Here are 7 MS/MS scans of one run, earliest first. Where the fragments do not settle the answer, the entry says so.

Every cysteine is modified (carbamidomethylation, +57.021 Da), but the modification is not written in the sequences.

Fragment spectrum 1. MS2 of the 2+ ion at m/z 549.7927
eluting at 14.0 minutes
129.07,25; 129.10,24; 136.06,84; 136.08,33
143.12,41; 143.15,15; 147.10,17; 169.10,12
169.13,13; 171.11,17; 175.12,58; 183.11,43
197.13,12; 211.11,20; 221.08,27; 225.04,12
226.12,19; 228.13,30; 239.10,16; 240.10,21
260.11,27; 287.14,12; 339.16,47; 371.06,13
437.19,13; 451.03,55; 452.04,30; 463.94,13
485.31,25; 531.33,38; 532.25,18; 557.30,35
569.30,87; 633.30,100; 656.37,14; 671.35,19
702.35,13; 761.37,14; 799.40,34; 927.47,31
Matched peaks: y1 (175.12), y5 (557.30), y6 (671.35), y8 (799.40), y10 (927.47), b2 (171.11), b3 (228.13), a2 (143.12)
Proposed sequence: GLGAGANPEVGR with an M+1 precursor (prob. 80%)

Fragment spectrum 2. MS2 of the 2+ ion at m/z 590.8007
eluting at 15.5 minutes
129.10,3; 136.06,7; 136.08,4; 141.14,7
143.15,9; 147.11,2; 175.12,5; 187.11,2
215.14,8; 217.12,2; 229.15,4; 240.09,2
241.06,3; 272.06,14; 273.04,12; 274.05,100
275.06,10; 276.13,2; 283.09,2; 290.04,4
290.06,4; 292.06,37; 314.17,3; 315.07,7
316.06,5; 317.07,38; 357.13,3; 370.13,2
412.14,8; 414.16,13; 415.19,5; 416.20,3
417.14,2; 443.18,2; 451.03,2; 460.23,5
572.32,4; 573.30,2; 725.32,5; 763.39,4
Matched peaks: y1 (147.11), y7 (763.39), y1-H2O (129.10)
Proposed sequence: AAFQTSEVAEK (prob. 60%) / M(+15.99)IGVRSSSGNR with an M+1 precursor (prob. 5%)

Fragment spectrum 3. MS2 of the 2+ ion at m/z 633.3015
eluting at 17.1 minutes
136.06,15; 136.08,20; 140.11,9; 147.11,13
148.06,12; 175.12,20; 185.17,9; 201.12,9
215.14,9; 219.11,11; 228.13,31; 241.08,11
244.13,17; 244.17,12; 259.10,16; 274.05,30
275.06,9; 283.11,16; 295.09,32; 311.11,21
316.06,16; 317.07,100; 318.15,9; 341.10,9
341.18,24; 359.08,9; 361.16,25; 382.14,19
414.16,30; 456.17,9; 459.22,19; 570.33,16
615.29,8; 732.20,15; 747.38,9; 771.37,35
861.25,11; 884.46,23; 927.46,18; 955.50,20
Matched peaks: y1 (175.12), y8 (771.37), y9 (884.46), y10 (955.50), b2 (311.11), b3 (382.14), a2 (283.11), internal IGG (228.13), immonium Y (136.08)
Proposed sequence: M(+15.99)YAIGGNPEAAR (prob. 90%)
Theoretical neutral mass: 1264.5870 Da
Residues the ladder does not order: M1-Y2, G5-A11

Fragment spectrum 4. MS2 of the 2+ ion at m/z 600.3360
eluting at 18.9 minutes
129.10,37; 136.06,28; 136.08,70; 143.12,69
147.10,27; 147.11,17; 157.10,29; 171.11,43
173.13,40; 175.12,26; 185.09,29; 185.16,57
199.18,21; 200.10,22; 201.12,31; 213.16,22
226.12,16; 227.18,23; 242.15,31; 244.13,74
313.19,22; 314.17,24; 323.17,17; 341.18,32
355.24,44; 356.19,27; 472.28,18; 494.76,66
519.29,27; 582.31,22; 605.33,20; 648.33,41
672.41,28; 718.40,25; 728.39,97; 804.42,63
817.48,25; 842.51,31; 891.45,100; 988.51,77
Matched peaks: y1 (147.11), y7 (728.39), b2 (171.11), b5 (472.28), y1-H2O (129.10), y2-NH3 (201.12), y7-NH3^2+ (356.19), b4-H2O (341.18), a2 (143.12)
Proposed sequence: AVTSLPADVQAK (prob. 85%)
Theoretical neutral mass: 1198.6558 Da
Residues the ladder does not order: A1-V2, T3-L5, P6-A11
Apparently also in the isolation window: VLPSGVESSVAR, 2+, precursor 600.84. Ions: y1 (175.12), b2 (213.16), y5 (519.29), y6 (648.33), y8 (804.42), y9 (891.45), y10 (988.51)

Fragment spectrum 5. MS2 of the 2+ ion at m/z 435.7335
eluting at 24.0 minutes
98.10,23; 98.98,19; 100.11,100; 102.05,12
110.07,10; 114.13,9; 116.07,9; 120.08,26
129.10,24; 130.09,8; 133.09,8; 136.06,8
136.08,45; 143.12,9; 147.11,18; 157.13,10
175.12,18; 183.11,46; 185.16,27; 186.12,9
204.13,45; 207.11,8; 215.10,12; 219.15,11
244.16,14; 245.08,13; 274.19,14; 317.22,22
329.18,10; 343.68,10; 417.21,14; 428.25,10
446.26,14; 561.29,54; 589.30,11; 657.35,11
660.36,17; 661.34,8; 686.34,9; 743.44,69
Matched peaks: y1 (147.11), y2 (204.13), y3 (317.22), y4 (446.26), y5 (561.29), y6 (660.36), y1-H2O (129.10), y1-NH3 (130.09), y2-H2O (186.12), y4-H2O (428.25), a2 (183.11), immonium E (102.05)
Proposed sequence: (-17.03)-QVVDELGK (prob. 99%)
Theoretical neutral mass: 869.4494 Da
Residues the ladder does not order: Q1-V2

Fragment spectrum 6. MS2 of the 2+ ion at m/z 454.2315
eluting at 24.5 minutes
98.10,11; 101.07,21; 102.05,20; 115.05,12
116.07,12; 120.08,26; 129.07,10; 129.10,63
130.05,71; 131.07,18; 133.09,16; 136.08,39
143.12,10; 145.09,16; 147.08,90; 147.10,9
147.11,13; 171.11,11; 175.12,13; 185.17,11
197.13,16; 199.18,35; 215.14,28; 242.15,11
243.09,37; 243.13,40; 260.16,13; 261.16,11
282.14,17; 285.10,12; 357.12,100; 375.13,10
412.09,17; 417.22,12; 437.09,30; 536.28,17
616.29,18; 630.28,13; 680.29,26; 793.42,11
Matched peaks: y1 (147.08), y2 (260.16), b2 (242.15), y1-H2O (129.07), y1-NH3 (130.05), y2-NH3 (243.13), b3-NH3 (282.14), b6-H2O (630.28), a1 (101.07), immonium E (102.05), immonium Y (136.08)
Proposed sequence: QLGYGELQ (prob. 90%)
Theoretical neutral mass: 906.4447 Da
Residues the ladder does not order: Q1-L2, G3-E6

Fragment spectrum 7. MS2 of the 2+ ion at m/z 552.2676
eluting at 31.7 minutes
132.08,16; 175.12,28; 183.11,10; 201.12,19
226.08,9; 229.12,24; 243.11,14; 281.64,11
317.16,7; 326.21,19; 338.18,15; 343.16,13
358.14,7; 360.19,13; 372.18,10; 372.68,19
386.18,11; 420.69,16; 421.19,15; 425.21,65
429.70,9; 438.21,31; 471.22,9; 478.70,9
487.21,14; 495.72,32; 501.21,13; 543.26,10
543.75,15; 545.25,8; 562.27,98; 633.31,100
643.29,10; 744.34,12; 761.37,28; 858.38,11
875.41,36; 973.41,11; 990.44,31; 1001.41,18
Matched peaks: y1 (175.12), y2 (338.18), y3 (425.21), y4 (562.27), y4^2+ (281.64), y5 (633.31), y5^2+ (317.16), y6 (761.37), y7 (875.41), y7^2+ (438.21), y8 (990.44), y8^2+ (495.72), b2 (229.12), b3 (343.16), b4 (471.22), y4-NH3 (545.25), y6-NH3 (744.34), y6-H2O^2+ (372.18), y6-NH3^2+ (372.68), y7-NH3 (858.38), y7-NH3^2+ (429.70), y8-NH3 (973.41), y8-NH3^2+ (487.21), a2 (201.12), precursor-H2O^2+ (543.26), precursor-NH3^2+ (543.75), internal NQ (243.11), internal DNQ (358.14)
Proposed sequence: LDNQAHSYR (prob. 99%)
Theoretical neutral mass: 1102.5156 Da
Residues the ladder does not order: none

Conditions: The proteins had been digested by trypsin. For these measurements the instrument was Orbitrap Exploris 240 and fragmentation was done by HCD.